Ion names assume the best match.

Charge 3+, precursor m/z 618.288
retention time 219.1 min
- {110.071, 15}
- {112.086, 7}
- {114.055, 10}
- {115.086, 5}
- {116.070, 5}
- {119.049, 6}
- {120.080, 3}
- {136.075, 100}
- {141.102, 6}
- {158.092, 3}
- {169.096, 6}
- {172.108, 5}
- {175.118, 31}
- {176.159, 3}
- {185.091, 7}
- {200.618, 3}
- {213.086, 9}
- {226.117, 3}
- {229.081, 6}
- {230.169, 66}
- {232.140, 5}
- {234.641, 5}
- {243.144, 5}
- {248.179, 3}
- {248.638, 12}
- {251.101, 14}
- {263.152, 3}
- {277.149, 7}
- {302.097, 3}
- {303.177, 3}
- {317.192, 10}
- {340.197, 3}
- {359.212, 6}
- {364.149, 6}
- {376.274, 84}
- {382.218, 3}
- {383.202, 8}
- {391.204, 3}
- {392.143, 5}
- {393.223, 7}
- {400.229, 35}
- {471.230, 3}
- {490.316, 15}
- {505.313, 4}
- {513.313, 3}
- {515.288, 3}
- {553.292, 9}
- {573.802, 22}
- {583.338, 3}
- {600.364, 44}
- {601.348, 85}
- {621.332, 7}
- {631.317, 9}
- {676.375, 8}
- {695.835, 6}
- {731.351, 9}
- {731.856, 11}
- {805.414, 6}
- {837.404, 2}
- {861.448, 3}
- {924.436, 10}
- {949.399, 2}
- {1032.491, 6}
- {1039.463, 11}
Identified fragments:
m/z 175.118: y1
m/z 232.140: y2
m/z 303.177: y3
m/z 400.229: y4
m/z 200.618: y4 2+
m/z 513.313: y5
m/z 676.375: y6
m/z 805.414: y7
m/z 573.802: y10 2+
m/z 631.317: y11 2+
m/z 695.835: y12 2+
m/z 731.351: y13 2+
m/z 114.055: b1
m/z 229.081: b2
m/z 392.143: b3
m/z 158.092: y1-NH3
m/z 382.218: y4-H2O
m/z 383.202: y4-NH3
m/z 364.149: a3
m/z 226.117: internal PAG
m/z 302.097: internal EDG
m/z 471.230: internal GRQE
m/z 112.086: imm R-NH3
m/z 136.075: imm Y
m/z 731.856: y13 2+ isotope
Candidate peptides:
* (+42.01)-ADYAEDGRQEYIPAGR (confidence 99%)
PTMs: acetylation on the N-terminus
Molecular formula: C79H117N23O29
Theoretical neutral mass: 1851.8388 Da
Share of listed intensity explained: 38%
Cleavages seen: 13 of 15
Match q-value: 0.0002
Protein's organism: Chlamydomonas reinhardtii
Observed mass: 1851.842 Da
Order not fixed by the main ion series: G7-Q9

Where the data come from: The sample analysed here came from Chlamydomonas reinhardtii. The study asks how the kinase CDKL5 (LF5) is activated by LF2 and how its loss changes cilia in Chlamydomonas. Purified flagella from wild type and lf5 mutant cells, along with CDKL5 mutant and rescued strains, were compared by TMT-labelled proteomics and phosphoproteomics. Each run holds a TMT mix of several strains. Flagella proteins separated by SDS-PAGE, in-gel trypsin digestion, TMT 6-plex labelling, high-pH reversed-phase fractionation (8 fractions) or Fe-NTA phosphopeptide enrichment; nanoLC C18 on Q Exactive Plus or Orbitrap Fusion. Recorded for this sample: method: TMT 6-plex, Q Exactive Plus. enzyme=trypsin. The experiment used HCD for fragmentation.